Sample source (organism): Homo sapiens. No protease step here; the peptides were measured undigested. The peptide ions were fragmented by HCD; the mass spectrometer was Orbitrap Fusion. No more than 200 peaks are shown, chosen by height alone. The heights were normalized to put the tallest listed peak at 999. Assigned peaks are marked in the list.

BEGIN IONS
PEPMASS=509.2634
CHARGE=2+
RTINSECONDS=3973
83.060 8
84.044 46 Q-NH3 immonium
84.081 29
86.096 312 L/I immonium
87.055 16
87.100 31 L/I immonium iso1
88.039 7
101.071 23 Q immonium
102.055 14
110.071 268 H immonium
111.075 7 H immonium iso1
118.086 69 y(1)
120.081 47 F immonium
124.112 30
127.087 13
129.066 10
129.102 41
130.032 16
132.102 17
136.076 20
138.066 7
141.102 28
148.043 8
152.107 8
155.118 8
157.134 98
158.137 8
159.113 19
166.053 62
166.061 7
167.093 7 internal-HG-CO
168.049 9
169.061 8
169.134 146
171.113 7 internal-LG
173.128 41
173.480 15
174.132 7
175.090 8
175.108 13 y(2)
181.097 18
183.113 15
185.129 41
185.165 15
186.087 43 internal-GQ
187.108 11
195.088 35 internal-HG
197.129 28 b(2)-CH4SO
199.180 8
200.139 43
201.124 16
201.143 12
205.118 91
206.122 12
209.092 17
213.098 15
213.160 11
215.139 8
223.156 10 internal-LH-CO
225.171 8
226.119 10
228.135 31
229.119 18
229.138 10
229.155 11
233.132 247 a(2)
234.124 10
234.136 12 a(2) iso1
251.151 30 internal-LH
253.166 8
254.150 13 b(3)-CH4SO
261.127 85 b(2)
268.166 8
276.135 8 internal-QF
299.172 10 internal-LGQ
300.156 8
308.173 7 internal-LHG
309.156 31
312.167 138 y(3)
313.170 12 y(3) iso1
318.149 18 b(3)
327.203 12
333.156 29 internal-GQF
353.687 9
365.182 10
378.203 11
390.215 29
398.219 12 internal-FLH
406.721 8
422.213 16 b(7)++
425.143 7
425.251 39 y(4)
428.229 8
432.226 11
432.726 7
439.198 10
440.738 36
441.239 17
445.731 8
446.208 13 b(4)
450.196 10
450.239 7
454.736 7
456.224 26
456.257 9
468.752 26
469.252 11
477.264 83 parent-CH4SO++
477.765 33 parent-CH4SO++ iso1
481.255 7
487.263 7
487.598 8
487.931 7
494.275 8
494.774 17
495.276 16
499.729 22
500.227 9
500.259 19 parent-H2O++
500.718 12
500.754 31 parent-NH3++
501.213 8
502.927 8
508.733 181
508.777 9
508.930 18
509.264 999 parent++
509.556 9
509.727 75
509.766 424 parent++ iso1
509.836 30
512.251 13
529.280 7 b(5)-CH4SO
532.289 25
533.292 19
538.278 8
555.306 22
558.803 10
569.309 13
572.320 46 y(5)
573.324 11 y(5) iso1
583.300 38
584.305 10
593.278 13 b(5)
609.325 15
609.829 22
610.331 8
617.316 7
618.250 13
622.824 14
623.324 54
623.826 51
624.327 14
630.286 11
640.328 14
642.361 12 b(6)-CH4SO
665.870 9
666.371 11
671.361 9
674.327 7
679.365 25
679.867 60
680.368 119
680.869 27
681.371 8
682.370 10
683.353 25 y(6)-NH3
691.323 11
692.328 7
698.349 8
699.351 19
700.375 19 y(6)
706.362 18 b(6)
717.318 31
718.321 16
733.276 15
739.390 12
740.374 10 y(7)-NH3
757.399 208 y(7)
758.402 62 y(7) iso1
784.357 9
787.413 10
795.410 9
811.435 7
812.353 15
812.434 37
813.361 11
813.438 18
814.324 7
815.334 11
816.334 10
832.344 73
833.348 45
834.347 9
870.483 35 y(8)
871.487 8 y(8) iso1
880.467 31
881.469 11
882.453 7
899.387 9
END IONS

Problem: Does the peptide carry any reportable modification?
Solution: Yes, the peptide is modified: oxidation on M1.

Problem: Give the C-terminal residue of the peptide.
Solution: Valine, i.e. V.

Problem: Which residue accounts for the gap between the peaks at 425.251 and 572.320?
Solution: A gap of 147.069 fits phenylalanine (F), residue mass 147.068.

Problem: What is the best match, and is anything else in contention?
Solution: M(+15.99)LGQFLHGV (99%)
Likely co-fragmented peptide: NLVEQNISV [z=2] - y(2) 205.118 | b(2) 228.135 | b(3) 327.203 | b(5) 584.305 | b(6) 698.349 | b(7) 811.435